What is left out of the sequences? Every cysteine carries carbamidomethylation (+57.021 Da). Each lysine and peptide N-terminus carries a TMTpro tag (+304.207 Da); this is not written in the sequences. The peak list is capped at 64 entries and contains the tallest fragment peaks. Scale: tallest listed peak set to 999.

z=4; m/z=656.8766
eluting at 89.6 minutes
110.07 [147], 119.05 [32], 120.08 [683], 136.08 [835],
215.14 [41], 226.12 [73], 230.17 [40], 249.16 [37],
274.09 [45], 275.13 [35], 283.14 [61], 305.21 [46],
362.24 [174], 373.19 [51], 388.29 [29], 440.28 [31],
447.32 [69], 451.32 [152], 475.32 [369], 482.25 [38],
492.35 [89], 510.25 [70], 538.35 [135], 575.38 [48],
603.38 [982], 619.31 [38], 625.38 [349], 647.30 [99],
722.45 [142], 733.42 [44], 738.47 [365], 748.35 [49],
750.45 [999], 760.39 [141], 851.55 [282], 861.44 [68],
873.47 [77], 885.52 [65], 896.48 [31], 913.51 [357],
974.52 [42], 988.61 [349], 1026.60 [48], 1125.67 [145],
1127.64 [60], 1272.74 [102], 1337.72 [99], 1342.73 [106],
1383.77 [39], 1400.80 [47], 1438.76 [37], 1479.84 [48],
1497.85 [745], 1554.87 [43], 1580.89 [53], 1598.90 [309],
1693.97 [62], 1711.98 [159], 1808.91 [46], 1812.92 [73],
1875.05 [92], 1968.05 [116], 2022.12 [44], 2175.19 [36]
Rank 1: GIQFYLTPQFHHLLSSK
ID confidence: 0.99
Lower-ranked matches: n/a
PTMs: only the fixed ones
Formula: C112[13C]14H192N26[15N]4O30
Calculated mass: 2623.4772 Da
Precursor mass error: +0.0 ppm
Intensity explained: 88%
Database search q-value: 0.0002
Source protein: Sodium-dependent proline transporter (Slc6a7, P28573)
Protein's organism: Rattus norvegicus
Fragment ions: imm. H 110.07, imm. F 120.08, imm. Y 136.08, internal LT 215.14, internal PQ 226.12, internal HH 275.13, tag ion 305.21, b1 362.24, internal PQF 373.19, a2 447.32, y1 451.32, b2 475.32, internal PQFH 510.25, y2 538.35, a3 575.38, b3 603.38, y3 625.38, internal PQFHH 647.30, a4 722.45, b4-NH3 733.42, y4 738.47, b4 750.45, internal PQFHHL 760.39, y5 851.55, a5 885.52, b5-NH3 896.48, b5 913.51, y6 988.61, b6 1026.60, y7 1125.67, b7 1127.64, y8 1272.74, y9-NH3 1383.77, y9 1400.80, y10-H2O 1479.84, y10 1497.85, y11-H2O 1580.89, y11 1598.90, y12-H2O 1693.97, y12 1711.98, y13 1875.05, y14 2022.12

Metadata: The sample was taken from Rattus norvegicus. Sample details: material: hippocampus; time: young adult (8 weeks old at start); tmt mix: ethanol gavage and water gavage rats; fraction: 1. Cleaved with trypsin. Data were collected on Q Exactive HF.